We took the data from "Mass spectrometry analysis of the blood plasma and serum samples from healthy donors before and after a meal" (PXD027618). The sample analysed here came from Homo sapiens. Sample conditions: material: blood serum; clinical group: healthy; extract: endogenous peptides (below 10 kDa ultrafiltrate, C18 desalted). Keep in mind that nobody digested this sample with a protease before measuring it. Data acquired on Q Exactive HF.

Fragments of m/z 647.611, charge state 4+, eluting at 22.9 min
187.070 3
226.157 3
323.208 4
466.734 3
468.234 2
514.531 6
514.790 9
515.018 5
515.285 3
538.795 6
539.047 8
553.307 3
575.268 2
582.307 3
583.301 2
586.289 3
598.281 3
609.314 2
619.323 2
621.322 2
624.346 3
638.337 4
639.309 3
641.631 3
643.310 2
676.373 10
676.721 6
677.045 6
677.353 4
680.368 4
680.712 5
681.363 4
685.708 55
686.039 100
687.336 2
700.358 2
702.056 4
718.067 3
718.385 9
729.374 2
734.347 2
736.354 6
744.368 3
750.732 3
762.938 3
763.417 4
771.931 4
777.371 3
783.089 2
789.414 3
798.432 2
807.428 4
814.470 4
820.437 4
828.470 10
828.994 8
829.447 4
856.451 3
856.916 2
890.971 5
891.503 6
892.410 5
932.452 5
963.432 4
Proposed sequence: KINEPPKPAPRQVSLPVTKSTDNA
P(correct): 0.90
Calculated monoisotopic mass: 2586.4129 Da
Bond coverage: 7 of 23
Source protein: Disabled homolog 2 (DAB2, P98082)
Protein positions: 710-733
Species: Homo sapiens
Precursor neutral mass: 2586.415 Da
Order not shown by the fragments: I2-P5, P6-K7, P8-R11, Q12-S14, P16-V17, T18-A24
Ion assignments: 828.470: b15++, 736.354: y7+, 932.452: y9+, 890.971: y17++, 763.417: b14-NH3++, 820.437: y23+++, 771.931: b14++, 680.368: y13++, 466.734: y9++, 582.307: b5+, 187.070: y2-NH3+, 762.938: b14-H2O++, 468.234: b4-NH3+, 798.432: y15-NH3++